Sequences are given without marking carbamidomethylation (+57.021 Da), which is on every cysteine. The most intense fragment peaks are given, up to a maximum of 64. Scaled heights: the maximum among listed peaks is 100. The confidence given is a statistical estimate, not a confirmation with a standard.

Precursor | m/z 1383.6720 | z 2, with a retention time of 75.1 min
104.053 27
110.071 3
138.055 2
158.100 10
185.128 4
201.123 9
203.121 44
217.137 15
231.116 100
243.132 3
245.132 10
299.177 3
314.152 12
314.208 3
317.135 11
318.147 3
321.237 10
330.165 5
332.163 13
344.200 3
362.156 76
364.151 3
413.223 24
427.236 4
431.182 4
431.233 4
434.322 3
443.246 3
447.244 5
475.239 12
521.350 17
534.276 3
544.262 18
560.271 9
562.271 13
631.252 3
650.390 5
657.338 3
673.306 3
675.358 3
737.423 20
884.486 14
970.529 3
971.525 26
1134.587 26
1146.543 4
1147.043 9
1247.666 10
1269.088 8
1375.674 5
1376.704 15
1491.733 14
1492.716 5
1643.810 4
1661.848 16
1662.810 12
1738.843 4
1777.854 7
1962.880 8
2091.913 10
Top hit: MVMISLEGEDGLDEIYSFSESLR[Label:13C(6)15N(4)]K[Label:13C(6)15N(2)]
P(correct): 0.99
Mods: a heavy SILAC label on R23 and a heavy SILAC label on K24
Molecular formula: C107[13C]12H190N22[15N]6O42S2
Theoretical neutral mass: 2765.3259 Da
Cleavages seen: 17 of 23
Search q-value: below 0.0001
Protein: X-ray repair cross-complementing protein 5 (XRCC5, P13010)
Stretches of unproven order: M1-V2, E7-D10, G11-L12, R23-K24
Marked peaks: b2 at 231.116, b3 at 362.156, a2 at 203.121, immonium M at 104.053, y9 at 1134.587, y8 at 971.525, y6 at 737.423, b5-H2O at 544.262, y4 at 521.350, y14 at 1661.848, int MI-CO at 217.137, y11 at 1376.704, y12 at 1491.733, y7 at 884.486, b5 at 562.271, int MIS at 332.163, int MIS-H2O at 314.152, b4 at 475.239, y10 at 1247.666, int MI at 245.132, y2 at 321.237, int IS at 201.123, y20 2+ isotope at 1147.043, int SLE at 330.165, y5 at 650.390, a4 at 447.244, y20 2+ at 1146.543, int VMIS at 431.233, y14-H2O at 1643.810, int VMI at 344.200, int FSE at 364.151, b6-H2O at 657.338, int ISLE at 443.246, y3 at 434.322, int LE at 243.132, b6 at 675.358, a5 at 534.276, int ISL at 314.208

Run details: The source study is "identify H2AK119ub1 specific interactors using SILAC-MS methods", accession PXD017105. The sample was obtained from Homo sapiens. Conditions of this sample: strain: HEK293T; material: nuclear extract pull-down; extract: mononucleosome pull-down, in-gel digest; bait: H2AK119ub1 mononucleosome and unmodified H2A mononucleosome mixed. Digestion of the proteins employed trypsin. For these measurements the instrument was Q Exactive and fragmentation was done by HCD.